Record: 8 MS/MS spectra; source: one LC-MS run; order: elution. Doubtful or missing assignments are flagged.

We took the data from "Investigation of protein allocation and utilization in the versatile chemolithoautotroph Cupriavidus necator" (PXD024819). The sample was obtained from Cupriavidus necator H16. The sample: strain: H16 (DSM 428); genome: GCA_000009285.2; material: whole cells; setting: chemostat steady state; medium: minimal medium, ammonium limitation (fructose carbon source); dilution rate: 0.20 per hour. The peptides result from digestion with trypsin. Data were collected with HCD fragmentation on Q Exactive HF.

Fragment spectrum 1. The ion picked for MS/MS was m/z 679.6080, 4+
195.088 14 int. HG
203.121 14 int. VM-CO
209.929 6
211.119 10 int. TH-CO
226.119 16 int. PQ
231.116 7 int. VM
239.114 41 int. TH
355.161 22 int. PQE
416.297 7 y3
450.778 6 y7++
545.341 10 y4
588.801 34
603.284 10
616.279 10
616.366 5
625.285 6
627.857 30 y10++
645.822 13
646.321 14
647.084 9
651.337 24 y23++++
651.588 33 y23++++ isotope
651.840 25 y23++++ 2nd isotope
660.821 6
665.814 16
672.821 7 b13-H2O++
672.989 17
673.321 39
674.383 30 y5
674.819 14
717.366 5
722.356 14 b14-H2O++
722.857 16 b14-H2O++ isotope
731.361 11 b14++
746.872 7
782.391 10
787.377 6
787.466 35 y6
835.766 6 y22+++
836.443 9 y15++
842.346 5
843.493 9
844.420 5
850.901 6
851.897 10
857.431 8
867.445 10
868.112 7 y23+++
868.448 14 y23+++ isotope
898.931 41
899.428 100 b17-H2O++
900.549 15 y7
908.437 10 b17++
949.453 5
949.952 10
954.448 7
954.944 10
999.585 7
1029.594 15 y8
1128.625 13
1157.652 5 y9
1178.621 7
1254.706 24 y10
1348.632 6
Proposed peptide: IPN(+0.98)THLVMHGSSSVPQELLEEIRK
Conf.: moderate
Alternatives: none

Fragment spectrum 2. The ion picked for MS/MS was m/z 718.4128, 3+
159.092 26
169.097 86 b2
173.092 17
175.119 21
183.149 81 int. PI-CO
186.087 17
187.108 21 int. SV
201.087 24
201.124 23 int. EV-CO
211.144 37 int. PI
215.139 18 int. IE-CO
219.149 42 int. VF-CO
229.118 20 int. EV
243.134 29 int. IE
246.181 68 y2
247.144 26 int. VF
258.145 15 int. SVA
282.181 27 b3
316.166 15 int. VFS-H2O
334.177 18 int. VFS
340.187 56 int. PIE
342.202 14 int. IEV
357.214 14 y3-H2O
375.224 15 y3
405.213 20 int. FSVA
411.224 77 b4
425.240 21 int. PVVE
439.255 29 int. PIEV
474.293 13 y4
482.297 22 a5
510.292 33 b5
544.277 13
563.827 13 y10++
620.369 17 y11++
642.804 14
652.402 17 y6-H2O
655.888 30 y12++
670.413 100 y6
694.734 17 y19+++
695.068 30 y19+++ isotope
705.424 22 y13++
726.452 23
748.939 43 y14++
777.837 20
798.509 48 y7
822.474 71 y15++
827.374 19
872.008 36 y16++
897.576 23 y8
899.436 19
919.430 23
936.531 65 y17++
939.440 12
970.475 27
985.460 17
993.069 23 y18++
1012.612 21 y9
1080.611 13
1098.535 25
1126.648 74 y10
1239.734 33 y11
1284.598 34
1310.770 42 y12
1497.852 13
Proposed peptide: APIEVFSVAINN(+0.98)VKPVVEVK
Conf.: high
Alternatives: APIEVFSVAIN(+0.98)NVKPVVEVK, very low
Same sequence; the site is what is uncertain.

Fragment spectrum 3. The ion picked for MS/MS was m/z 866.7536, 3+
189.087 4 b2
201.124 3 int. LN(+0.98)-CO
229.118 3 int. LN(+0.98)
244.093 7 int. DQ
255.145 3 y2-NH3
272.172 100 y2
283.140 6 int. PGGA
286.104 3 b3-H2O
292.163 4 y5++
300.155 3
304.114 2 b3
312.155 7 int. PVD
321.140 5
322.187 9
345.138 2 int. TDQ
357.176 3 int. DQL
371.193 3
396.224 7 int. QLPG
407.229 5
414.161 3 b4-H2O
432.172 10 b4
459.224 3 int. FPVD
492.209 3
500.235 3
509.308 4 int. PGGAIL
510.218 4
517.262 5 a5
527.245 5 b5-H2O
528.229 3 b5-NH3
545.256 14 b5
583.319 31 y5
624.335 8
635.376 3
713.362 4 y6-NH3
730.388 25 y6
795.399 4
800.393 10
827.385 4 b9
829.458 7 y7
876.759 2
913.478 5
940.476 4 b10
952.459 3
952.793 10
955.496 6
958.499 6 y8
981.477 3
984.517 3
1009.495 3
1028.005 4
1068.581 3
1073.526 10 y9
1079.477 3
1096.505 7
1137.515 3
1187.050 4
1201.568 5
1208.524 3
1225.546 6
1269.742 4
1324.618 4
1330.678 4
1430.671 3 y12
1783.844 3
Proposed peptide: STDQLPGGAILN(+0.98)GNWDEVFPVDPR
Conf.: high
Alternatives: none

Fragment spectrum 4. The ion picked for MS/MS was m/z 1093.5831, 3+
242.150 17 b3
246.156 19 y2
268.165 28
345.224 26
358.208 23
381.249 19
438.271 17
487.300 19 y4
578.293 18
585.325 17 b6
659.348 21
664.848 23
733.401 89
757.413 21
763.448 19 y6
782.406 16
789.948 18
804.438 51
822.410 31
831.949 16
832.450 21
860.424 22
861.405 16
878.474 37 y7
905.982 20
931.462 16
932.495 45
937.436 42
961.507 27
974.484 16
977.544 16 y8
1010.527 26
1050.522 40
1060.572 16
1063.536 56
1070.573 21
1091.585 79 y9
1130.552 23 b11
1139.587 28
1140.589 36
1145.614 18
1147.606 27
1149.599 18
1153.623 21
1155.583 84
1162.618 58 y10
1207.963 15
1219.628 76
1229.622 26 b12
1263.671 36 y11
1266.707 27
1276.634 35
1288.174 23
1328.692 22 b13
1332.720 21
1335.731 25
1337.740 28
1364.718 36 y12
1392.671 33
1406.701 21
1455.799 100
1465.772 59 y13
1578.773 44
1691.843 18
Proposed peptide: VAAETLC(+57.02)NTGLVVLAGEITTTANVDYIQIAR at M+2
Conf.: very high
Alternatives: none

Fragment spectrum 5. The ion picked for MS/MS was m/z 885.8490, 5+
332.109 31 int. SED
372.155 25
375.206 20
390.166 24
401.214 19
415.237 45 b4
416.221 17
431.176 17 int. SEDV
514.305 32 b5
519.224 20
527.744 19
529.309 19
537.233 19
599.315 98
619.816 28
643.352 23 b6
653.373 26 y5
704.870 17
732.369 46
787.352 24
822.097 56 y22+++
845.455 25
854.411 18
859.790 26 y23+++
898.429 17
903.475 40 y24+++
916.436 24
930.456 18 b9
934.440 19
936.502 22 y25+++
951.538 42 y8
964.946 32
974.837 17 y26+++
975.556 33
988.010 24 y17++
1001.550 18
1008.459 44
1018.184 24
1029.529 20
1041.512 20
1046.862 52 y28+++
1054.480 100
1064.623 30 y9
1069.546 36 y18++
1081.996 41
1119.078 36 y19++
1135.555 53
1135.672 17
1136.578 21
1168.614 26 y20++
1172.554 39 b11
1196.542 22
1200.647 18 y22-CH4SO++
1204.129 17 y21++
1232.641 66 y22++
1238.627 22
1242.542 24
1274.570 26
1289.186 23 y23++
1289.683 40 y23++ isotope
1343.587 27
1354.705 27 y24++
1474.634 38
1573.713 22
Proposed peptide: AVLMVESEANQLSEDVMLGAVVYGHEQM(+15.99)QIAINAIHELVR at M+2
Conf.: very high
Alternatives: none

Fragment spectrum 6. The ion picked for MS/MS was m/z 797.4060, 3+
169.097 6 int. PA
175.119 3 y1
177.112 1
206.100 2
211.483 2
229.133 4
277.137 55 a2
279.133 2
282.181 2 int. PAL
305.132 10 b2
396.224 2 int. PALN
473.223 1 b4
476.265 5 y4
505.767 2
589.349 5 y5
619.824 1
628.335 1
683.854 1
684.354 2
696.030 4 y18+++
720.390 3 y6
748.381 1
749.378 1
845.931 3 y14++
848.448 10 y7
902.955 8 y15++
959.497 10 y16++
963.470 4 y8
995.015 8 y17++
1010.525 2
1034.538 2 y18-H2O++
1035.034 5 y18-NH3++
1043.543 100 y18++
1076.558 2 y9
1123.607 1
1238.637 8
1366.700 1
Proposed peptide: (+26.02)-FMPALNVTREEIDQMIGMLR
Conf.: high
Alternatives: none

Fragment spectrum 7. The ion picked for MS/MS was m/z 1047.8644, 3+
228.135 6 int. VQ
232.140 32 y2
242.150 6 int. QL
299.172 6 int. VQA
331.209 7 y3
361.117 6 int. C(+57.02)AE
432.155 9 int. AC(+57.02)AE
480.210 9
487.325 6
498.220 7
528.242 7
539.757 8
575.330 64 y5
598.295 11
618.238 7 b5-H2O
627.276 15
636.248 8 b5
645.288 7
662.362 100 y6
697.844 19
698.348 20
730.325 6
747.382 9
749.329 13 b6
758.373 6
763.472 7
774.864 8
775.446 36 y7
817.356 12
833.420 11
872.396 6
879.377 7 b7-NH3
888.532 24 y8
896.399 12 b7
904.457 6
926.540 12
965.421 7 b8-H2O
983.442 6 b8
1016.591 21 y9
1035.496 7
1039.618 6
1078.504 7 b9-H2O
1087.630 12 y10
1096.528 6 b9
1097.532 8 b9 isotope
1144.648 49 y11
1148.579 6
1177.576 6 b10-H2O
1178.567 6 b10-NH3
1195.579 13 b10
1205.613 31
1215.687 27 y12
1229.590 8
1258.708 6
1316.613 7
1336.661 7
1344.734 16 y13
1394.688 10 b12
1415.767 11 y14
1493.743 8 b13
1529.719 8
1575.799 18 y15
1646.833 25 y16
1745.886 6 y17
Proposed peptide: C(+57.02)NM(+15.99)TLLFSLVQAVAC(+57.02)AEAGAQLISPFVGR at M+2
Conf.: very high
Alternatives: none

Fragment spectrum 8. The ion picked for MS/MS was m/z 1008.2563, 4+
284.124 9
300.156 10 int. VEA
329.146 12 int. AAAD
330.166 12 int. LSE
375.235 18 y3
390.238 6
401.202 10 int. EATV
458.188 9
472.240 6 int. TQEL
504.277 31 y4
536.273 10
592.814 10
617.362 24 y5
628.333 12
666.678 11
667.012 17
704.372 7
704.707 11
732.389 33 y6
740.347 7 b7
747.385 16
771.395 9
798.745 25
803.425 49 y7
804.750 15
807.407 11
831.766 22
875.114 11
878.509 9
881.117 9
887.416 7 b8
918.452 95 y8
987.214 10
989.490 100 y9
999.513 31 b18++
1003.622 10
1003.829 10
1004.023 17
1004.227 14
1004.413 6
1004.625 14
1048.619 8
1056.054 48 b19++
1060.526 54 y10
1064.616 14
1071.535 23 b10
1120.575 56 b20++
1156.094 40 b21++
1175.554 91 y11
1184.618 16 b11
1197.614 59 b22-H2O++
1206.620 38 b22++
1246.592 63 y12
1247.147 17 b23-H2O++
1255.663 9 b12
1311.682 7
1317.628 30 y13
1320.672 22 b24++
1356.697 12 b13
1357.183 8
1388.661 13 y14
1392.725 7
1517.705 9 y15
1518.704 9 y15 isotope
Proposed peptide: PPLSESEFLALATQELDRIEATVEAAADAADADIEISR at M+2
Conf.: very high
Alternatives: none